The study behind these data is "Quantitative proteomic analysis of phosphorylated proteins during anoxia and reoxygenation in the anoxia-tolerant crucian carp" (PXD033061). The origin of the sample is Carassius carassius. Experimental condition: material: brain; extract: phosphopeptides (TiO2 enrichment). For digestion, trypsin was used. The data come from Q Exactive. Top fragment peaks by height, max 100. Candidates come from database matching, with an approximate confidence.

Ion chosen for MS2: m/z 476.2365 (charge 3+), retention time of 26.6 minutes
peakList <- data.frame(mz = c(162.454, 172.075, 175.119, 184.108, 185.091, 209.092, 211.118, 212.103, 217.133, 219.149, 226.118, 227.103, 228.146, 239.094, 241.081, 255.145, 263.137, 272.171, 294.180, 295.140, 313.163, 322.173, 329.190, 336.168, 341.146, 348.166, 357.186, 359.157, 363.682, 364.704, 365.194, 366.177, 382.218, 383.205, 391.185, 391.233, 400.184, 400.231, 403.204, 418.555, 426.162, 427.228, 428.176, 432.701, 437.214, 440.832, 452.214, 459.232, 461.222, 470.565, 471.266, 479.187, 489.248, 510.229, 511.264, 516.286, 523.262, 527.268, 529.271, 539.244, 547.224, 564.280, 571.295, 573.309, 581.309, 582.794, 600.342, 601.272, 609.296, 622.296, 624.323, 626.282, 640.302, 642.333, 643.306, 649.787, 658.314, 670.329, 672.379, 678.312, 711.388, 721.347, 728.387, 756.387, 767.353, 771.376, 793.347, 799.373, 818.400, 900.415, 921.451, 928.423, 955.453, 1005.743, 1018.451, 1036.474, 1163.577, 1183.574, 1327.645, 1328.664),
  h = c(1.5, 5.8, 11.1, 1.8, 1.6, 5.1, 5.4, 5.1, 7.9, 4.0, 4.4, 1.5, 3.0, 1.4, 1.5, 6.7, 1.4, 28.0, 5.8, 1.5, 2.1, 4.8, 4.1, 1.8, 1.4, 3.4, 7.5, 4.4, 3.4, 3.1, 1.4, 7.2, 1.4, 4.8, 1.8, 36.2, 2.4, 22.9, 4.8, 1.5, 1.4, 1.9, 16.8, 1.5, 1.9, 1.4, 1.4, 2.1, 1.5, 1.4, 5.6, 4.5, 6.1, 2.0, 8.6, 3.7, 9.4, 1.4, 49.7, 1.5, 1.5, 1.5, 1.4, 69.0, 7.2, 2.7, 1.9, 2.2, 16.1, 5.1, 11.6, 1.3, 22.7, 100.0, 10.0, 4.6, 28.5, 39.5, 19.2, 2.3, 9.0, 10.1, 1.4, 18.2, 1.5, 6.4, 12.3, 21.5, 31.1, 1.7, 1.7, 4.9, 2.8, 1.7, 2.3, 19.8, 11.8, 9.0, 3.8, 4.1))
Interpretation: DKDIHPNTDPFK
Assignment confidence: 99%
Mass error: -0.8 ppm
Matched intensity: 18%
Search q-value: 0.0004
Identified fragments:
mz,ion
226.118,b2-H2O
227.103,b2-NH3
294.180,y2
341.146,b3-H2O
359.157,b3
391.233,y3
452.214,b8-H2O++
461.222,b8++
470.565,precursor-NH3+++
510.229,b9-NH3++
609.296,b5
721.347,y6
818.400,y7
921.451,b8
955.453,y8
1018.451,b9-H2O
1036.474,b9
1183.574,y10
Likely interfering peptide: AKEGEQLVGLNNR [z=3] - y1 175.119, y3 403.204, y4 516.286, y5 573.309, b6 643.306, y6 672.379, b7 756.387